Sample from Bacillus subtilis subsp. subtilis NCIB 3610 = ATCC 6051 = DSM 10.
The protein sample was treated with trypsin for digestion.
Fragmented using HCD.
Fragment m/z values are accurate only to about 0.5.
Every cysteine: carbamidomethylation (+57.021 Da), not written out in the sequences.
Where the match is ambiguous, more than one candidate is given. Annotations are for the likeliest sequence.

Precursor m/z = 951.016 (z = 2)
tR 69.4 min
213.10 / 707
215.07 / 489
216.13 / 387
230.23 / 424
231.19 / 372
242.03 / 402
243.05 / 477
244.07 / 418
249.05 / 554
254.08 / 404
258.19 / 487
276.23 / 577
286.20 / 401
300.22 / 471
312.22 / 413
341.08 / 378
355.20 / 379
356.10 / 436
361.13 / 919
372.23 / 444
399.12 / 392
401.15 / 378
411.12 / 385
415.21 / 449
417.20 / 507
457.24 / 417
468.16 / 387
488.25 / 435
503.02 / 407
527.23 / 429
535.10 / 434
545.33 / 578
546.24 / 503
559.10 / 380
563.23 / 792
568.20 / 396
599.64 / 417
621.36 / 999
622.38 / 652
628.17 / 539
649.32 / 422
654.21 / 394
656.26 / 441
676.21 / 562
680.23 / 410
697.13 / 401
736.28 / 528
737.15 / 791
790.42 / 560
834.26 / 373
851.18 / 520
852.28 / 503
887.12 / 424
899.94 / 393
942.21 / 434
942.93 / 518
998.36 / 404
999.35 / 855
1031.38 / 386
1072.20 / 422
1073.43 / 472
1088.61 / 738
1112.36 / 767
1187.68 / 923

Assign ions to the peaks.
* 361.13 = y3
* 621.36 = y5
* 736.28 = y6
* 851.18 = y7
* 998.36 = y8
* 887.12 = y15^2
* 276.23 = b2
* 563.23 = b5
* 676.21 = b6
* 790.42 = b7
* 942.21 = parent-H2O^2

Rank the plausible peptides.
1. KFTSVINLFDDFLSVR (0.99)

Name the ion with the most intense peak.
For m/z 621.36, the assignment is y5: the last 5 residues (FLSVR), charge 1+.

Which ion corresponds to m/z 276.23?
The m/z 276.23 peak is b2, meaning the first 2 residues (KF), charge 1+.

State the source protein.
Poly(glycerol-phosphate) alpha-glucosyltransferase (tagE, P13484), residues 79 to 94.

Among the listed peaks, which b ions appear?
b2, b5, b6 and b7.